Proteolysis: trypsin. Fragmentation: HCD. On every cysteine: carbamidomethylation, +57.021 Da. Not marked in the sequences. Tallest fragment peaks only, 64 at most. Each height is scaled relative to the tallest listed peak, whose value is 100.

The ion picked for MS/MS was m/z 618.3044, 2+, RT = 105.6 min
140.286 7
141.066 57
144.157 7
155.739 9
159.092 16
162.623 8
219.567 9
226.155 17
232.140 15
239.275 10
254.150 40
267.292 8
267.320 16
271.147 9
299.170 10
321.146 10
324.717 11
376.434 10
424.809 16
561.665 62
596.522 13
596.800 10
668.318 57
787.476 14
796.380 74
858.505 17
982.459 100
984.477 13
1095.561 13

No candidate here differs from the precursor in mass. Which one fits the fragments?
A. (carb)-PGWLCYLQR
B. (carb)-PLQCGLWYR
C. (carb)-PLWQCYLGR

(C)

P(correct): 99%
Matched peaks:
141.066: b1
159.092: W immonium
226.155: a2
232.140: y2
254.150: b2
668.318: y5
796.380: y6
982.459: y7